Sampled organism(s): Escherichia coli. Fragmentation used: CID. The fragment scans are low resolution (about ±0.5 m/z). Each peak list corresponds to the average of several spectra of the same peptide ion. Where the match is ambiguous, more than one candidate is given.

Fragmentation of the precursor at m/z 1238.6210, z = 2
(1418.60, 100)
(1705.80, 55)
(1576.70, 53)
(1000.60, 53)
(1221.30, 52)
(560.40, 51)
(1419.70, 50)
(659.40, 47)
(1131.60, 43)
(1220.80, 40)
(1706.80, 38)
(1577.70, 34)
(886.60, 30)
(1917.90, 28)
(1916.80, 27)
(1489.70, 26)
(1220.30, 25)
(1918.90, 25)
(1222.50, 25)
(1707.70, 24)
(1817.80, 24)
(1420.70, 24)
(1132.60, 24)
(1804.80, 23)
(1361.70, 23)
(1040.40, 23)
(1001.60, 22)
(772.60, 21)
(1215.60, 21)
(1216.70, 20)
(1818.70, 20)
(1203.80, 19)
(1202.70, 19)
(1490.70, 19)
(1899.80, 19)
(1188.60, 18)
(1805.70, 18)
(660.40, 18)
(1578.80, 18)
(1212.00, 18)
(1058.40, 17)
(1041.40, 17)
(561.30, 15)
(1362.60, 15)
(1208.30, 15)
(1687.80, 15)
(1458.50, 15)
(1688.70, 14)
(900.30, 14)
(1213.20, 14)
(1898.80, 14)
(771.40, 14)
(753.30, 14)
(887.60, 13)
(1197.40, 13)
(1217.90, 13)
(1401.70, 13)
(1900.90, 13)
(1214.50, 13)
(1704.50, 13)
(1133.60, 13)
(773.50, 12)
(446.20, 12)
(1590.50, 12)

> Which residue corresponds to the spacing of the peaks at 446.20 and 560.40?
The gap amounts to 114.20; the matching residue is asparagine (N) at residue mass 114.04.

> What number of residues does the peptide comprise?
24 residues in total.

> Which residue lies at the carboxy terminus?
Arginine, i.e. R.

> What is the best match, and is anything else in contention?
VDTGSVLVESAGETMNNIVNAVTR, 99%

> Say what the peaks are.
{"y4": 446.20, "y5": 560.40, "y5 13C": 561.30, "y6": 659.40, "y6 13C": 660.40, "b8-18": 753.30, "b8": 771.40, "y8": 886.60, "y8 13C": 887.60, "b9": 900.30, "y9": 1000.60, "y9 13C": 1001.60, "b11-18": 1040.40, "b11-18 13C": 1041.40, "b11": 1058.40, "y10": 1131.60, "y10 13C": 1132.60, "y11-17": 1215.60, "y11-17 13C": 1216.70, "y12": 1361.70, "y12 13C": 1362.60, "y13-17": 1401.70, "y13": 1418.60, "y13 13C": 1419.70, "y14": 1489.70, "y14 13C": 1490.70, "y15": 1576.70, "y15 13C": 1577.70, "y16-18 or b17-17": 1687.80, "y16": 1705.80, "y16 13C": 1706.80, "y17": 1804.80, "y17 13C": 1805.70, "b18": 1817.80, "b18 13C": 1818.70, "b19-18": 1898.80, "b19": 1916.80, "y18": 1917.90, "y18 13C": 1918.90}

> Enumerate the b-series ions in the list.
b8, b9, b11, b18 and b19.